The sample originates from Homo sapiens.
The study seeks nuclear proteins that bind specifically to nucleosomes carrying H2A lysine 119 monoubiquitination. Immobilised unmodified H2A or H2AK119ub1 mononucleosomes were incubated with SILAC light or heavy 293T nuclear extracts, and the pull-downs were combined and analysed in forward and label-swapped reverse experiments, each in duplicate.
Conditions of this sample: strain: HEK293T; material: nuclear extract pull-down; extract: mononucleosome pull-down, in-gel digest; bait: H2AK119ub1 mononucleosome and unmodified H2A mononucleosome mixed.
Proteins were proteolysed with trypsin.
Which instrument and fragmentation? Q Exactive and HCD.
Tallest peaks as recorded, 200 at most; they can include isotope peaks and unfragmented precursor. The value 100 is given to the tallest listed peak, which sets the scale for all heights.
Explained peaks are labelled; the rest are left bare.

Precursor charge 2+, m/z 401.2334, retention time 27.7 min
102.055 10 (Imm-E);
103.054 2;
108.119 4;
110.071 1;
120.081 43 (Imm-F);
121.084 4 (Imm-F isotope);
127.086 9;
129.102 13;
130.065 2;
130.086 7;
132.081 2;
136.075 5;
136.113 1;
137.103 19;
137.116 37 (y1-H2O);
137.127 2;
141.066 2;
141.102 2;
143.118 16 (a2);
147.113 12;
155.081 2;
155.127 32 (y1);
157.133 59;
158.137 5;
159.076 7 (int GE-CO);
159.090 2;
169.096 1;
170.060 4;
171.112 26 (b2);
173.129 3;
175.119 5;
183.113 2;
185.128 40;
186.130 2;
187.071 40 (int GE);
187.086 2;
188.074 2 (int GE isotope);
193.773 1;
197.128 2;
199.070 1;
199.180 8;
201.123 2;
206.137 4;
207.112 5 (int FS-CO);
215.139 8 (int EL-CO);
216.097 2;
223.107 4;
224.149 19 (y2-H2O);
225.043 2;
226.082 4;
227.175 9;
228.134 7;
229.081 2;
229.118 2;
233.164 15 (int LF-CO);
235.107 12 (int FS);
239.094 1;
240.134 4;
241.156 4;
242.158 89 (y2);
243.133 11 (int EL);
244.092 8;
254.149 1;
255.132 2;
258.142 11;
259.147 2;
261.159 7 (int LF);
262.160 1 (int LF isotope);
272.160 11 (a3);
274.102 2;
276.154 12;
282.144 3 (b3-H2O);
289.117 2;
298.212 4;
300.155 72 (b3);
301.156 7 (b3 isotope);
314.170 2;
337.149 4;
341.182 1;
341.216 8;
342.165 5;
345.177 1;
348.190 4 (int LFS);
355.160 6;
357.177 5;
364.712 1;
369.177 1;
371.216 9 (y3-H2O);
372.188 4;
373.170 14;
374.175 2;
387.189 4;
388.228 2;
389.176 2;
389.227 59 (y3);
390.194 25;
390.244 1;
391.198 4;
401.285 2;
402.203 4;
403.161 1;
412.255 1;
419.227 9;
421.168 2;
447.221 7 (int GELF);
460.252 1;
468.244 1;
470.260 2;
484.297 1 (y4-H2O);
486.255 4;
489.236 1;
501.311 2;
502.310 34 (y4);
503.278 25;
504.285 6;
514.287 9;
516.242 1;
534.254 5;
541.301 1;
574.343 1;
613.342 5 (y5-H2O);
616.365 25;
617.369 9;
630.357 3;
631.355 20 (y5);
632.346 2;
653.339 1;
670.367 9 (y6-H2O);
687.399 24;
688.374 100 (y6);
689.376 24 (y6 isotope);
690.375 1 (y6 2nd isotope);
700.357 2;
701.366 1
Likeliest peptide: IGELFSK(+8) (0.99)
Modifications: a heavy SILAC label on K7 | Calculated mass: 800.4524 Da | Error: -0.1 ppm | Matched intensity: 58% | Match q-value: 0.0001 | Protein match: DNA-dependent protein kinase catalytic subunit (PRKDC, P78527) | Taxon: Homo sapiens